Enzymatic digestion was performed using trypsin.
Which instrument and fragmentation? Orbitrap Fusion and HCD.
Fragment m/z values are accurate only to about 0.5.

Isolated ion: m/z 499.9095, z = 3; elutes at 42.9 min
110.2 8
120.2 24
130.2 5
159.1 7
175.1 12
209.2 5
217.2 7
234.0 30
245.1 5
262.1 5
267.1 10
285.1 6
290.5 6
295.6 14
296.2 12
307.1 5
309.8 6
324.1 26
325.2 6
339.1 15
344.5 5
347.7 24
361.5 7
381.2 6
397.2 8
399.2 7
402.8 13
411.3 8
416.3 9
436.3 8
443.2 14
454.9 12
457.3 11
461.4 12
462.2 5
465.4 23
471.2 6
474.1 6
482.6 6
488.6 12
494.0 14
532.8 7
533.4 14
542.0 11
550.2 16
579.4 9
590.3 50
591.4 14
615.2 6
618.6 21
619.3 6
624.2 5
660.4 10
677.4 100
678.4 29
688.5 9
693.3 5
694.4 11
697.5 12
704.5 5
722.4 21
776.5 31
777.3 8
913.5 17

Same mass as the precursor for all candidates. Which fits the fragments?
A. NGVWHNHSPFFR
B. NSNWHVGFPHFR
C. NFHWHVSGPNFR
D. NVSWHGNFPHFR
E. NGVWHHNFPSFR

C fits best.

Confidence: 99%
Annotated peaks: 175.1 is y1 | 436.3 is y3 | 533.4 is y4 | 590.3 is y5 | 677.4 is y6 | 339.1 is y6++ | 776.5 is y7 | 913.5 is y8 | 457.3 is y8++ | 550.2 is y9++ | 262.1 is b2 | 399.2 is b3 | 722.4 is b5 | 411.3 is b6++ | 454.9 is b7++ | 245.1 is b2-NH3 | 381.2 is b3-H2O | 494.0 is prec-H2O+++ | 110.2 is H immonium | 120.2 is F immonium | 159.1 is W immonium | 591.4 is y5 M+1 | 678.4 is y6 M+1